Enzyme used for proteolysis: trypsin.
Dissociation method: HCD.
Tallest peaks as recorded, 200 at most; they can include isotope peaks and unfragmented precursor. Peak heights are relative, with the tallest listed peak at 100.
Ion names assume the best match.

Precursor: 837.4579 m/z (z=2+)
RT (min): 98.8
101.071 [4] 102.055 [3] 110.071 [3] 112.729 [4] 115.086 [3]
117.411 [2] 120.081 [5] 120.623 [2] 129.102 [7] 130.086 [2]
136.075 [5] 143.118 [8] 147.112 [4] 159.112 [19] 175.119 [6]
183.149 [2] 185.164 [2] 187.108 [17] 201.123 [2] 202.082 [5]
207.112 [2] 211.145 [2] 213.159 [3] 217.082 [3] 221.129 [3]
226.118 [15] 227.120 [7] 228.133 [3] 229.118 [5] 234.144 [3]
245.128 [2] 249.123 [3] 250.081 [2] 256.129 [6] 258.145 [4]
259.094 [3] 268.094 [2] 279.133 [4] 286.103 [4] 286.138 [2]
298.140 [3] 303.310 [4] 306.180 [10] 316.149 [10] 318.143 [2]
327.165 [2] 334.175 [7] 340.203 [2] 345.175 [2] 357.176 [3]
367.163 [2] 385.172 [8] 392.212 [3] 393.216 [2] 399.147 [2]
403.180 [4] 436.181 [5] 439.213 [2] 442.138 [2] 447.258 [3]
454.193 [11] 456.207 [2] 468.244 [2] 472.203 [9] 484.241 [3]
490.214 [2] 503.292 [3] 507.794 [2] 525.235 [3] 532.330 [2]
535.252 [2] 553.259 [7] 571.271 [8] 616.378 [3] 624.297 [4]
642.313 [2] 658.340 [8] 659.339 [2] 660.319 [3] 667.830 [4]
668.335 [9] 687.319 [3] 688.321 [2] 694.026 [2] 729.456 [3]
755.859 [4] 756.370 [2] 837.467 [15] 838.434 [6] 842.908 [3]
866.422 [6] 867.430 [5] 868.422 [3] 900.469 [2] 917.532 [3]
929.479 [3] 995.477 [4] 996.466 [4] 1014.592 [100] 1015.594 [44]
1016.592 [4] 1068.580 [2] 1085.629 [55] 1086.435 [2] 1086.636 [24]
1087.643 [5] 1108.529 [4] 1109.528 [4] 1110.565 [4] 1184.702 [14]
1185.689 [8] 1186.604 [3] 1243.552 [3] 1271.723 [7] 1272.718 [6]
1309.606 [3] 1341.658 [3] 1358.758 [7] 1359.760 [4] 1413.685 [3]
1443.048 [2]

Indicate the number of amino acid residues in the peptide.
It contains 16 residues.

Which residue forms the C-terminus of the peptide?
Arginine [R].

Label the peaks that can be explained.
m/z 175.119: y1 +R
m/z 503.292: y4 +NTL
m/z 616.378: y5 +I
m/z 729.456: y6 +I
m/z 917.532: y8 +ST
m/z 1014.592: y9 +P
m/z 507.794: y9++
m/z 1085.629: y10 +A
m/z 1184.702: y11 +V
m/z 1271.723: y12 +S
m/z 1358.758: y13 +S
m/z 187.108: b2 +SV
m/z 316.149: b3 +E
m/z 403.180: b4 +S
m/z 490.214: b5 +S
m/z 660.319: b7 +VA
m/z 298.140: b3-H2O
m/z 385.172: b4-H2O
m/z 472.203: b5-H2O
m/z 571.271: b6-H2O
m/z 642.313: b7-H2O
m/z 159.112: a2
m/z 201.123: internal VE-CO
m/z 217.082: internal ES
m/z 228.133: internal IN
m/z 229.118: internal VE
m/z 256.129: internal APS
m/z 258.145: internal SVA
m/z 286.138: internal PST
m/z 345.175: internal SSVA
m/z 357.176: internal APST
m/z 102.055: imm. E
m/z 1015.594: y9 iso1
m/z 1016.592: y9 iso2
m/z 1086.636: y10 iso1
m/z 1087.643: y10 iso2
m/z 1272.718: y12 iso1
m/z 1359.760: y13 iso1

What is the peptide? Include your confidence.
SVESSVAPSTIINTLR, 0.99

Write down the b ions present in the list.
b2, b3, b4, b5 and b7.

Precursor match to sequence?
+1.0 ppm, based on a calculated m/z of 837.4571.